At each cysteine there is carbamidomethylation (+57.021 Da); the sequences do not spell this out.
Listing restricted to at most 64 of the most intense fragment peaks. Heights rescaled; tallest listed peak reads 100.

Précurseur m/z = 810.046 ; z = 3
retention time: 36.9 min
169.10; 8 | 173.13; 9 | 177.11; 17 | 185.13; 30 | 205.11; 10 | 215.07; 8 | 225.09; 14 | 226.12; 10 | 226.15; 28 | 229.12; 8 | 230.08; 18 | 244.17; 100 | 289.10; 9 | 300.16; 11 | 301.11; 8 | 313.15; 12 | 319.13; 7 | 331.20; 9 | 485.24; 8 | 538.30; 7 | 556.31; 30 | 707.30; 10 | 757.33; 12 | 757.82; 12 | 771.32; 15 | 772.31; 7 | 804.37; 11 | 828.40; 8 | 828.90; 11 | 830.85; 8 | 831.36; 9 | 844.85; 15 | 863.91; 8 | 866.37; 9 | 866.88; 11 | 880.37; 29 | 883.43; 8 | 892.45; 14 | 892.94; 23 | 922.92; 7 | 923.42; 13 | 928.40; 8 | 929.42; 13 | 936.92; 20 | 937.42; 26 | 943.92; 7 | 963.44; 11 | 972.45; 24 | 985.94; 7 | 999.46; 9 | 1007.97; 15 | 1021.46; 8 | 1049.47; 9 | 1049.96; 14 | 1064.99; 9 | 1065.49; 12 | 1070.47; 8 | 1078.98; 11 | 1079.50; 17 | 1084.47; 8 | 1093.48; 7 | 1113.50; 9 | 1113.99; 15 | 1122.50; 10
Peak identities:
244.17: y2
331.20: y3
556.31: y6
828.40: y15^2
892.45: y17^2
972.45: y18^2
1007.97: y19^2
1064.99: y20^2
1122.50: y21^2
185.13: b2
300.16: b3
485.24: b5
226.15: y2-H2O
538.30: y6-H2O
883.43: y17-H2O^2
963.44: y18-H2O^2
999.46: y19-NH3^2
1113.50: y21-H2O^2
1113.99: y21-NH3^2
804.37: precursor-NH3^3
226.12: internal PAG
289.10: internal ACG
301.11: internal DNA
313.15: internal PAGS
828.90: y15^2 M+1
1065.49: y20^2 M+1
Peptide matches:
1. ALDNACGAFININEFALPAGSPK + a calcium ion in place of two protons (+37.947 Da) (site open), 0.40
2. other, 0.60

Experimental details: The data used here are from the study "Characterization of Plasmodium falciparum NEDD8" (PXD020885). This sample is of Saccharomyces cerevisiae origin. Sample details: strain: BY4741; material: anti-HA immunoprecipitate of cell lysate; genotype: rub1 deletion expressing HA-tagged yeast Rub1; treatment: anti-HA immunoprecipitation; medium: YPD; extract: in-gel tryptic digest. Proteolytic enzyme: trypsin. Instrument: Q Exactive HF (fragmentation by HCD).